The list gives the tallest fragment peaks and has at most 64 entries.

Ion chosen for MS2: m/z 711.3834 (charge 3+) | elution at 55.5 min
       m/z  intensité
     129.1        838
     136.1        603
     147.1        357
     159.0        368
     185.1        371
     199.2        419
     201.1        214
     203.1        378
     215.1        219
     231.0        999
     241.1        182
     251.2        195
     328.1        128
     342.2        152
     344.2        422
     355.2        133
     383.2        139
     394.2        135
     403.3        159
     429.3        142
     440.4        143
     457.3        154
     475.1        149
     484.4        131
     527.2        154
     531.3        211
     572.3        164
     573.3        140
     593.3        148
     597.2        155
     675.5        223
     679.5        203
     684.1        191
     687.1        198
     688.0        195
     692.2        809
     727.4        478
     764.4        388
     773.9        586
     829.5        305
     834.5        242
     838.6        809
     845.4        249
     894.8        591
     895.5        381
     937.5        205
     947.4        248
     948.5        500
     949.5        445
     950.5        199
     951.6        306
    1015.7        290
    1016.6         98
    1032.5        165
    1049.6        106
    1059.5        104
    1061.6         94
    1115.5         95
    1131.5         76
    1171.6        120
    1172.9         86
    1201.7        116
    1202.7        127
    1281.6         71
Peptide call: TEIIEESEGEVAGIKSVTIK, 99%
Modifications: none; Calculated monoisotopic mass: 2131.1260 Da; Error: +1.1 ppm; Matched intensity: 38%; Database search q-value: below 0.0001; Precursor neutral mass: 2131.128 Da
Annotated peaks: y1 (147.1), y6 (675.5), y8 (845.4), y10 (1015.7), y12 (1201.7), y15++ (773.9), y16++ (838.6), y17++ (894.8), y17+++ (597.2), y18++ (951.6), b2 (231.0), b3 (344.2), b4 (457.3), y1-H2O (129.1), a2 (203.1), y10 isotope (1016.6)

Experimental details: The enzyme used for digestion was trypsin. Fragmentation was carried out by HCD, with Orbitrap Fusion as the instrument. Expect fragment mass errors of up to 0.5 m/z.